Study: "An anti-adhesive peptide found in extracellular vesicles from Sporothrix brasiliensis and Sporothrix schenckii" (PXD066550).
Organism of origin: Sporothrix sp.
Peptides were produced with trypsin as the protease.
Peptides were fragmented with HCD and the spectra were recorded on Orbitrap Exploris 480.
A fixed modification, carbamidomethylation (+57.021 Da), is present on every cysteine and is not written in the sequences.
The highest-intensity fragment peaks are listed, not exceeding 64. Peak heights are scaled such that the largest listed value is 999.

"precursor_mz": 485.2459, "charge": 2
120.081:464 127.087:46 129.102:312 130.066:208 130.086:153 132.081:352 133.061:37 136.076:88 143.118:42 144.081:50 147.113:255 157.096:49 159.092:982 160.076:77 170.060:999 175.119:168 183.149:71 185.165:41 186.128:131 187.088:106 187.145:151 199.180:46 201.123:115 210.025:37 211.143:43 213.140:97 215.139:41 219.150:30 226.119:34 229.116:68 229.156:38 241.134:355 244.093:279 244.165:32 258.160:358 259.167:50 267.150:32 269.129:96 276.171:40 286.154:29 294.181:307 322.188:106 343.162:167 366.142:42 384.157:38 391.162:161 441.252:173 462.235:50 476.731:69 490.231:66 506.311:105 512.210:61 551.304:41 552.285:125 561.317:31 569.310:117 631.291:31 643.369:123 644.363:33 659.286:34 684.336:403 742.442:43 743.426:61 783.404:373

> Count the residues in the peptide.
Peptide length = 7 residues.

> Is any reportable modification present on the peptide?
No reportable modification.

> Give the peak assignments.
147.113 → y1 +K
294.181 → y2 +F
441.252 → y3 +F
569.310 → y4 +Q
684.336 → y5 +D
783.404 → y6 +V
286.154 → b2 +WV
129.102 → y1-H2O
130.086 → y1-NH3
276.171 → y2-H2O
552.285 → y4-NH3
512.210 → b4-NH3
659.286 → b5-NH3
258.160 → a2
476.731 → precursor-NH3 2+
244.093 → int DQ
343.162 → int VDQ
391.162 → int DQF
490.231 → int VDQF
120.081 → immonium F
159.092 → immonium W

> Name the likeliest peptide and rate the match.
WVDQFFK (near certain, 99%)

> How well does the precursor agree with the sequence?
The calculated m/z is 485.2451, so the error is +1.7 ppm.

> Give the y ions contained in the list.
y1, y2, y3, y4, y5 and y6.

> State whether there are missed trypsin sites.
Zero missed sites.